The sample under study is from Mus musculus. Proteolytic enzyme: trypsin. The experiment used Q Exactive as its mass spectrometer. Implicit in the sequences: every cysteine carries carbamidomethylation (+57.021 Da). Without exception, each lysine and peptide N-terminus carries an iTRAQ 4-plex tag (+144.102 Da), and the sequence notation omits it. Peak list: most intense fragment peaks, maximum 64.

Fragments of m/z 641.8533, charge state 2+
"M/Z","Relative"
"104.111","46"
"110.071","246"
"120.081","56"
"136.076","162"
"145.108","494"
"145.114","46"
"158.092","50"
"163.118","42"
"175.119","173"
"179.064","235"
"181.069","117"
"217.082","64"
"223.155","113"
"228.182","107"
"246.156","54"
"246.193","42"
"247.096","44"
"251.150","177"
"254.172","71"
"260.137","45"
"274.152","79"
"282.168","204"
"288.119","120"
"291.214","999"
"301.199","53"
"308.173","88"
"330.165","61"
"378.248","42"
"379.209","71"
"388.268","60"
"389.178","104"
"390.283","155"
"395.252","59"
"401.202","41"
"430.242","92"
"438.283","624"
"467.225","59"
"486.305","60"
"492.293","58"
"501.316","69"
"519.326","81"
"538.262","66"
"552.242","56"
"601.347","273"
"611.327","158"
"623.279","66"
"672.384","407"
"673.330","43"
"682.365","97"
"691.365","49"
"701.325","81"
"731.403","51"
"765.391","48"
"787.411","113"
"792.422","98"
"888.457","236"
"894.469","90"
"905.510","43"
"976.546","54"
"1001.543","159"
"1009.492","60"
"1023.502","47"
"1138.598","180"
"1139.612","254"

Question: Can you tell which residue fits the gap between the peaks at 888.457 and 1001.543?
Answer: Peak-to-peak difference 113.086; matches leucine or isoleucine (L/I), residue mass 113.084.

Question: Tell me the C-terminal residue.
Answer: Lysine, written K.

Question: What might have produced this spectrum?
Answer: HLTDAYFK
ID confidence: high

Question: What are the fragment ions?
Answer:
immonium H 110.071
immonium F 120.081
immonium Y 136.076
tag ion 145.108
internal TD 217.082
a1 254.172
b1 282.168
internal TDA 288.119
y1 291.214
internal LTD 330.165
b2 395.252
internal LTDA 401.202
y2 438.283
y3 601.347
b4 611.327
y4 672.384
b5 682.365
y5 787.411
y6 888.457
y7 1001.543

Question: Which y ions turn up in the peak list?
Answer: y1, y2, y3, y4, y5, y6 and y7.

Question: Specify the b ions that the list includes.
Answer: b1, b2, b4 and b5.